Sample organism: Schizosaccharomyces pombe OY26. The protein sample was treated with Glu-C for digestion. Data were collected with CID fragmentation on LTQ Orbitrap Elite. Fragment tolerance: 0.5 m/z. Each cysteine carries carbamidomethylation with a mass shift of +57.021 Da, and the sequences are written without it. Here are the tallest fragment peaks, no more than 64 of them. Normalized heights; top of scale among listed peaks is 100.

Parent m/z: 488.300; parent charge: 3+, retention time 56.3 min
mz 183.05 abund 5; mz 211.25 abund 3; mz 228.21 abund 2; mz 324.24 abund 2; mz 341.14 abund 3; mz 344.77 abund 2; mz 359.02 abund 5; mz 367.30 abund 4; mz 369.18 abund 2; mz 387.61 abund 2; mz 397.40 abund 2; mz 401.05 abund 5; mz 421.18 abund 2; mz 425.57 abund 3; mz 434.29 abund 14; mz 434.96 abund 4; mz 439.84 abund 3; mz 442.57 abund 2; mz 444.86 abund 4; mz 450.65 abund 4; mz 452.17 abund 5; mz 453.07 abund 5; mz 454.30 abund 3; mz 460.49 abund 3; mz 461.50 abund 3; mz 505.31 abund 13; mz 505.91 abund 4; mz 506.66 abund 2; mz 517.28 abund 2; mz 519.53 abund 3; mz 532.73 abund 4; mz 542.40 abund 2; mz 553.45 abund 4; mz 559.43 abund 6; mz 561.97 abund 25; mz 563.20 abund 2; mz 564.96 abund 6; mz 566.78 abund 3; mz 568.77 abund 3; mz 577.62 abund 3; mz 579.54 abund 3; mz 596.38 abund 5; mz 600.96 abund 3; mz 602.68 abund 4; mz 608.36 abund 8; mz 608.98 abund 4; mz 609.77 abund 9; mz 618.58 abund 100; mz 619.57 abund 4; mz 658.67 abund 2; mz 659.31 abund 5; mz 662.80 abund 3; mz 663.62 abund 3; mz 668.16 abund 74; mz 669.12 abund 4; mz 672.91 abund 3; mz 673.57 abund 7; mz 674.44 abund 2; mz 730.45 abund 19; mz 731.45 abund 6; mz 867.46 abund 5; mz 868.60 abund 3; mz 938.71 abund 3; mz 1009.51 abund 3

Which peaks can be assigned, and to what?
y5 559.43
y7 +GN 730.45
y8 +H 867.46
y8(2+) 434.29
y10 +AA 1009.51
y10(2+) 505.31
y11(2+) +I 561.97
y12(2+) +L 618.58
y13(2+) +V 668.16
b2 +KV 228.21
b6 596.38
b7(2+) +H 367.30
b3-NH3 324.24
y12-H2O(2+) or y12-NH3(2+) 609.77
y7+i 731.45
y8+i 868.60

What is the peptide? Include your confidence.
KVLIAAHGNSLRAL
Estimated confidence: 0.99
Other contenders: nothing close

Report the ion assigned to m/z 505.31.
That peak, m/z 505.31, is y10(2+): the last 10 residues (AAHGNSLRAL), charge 2+.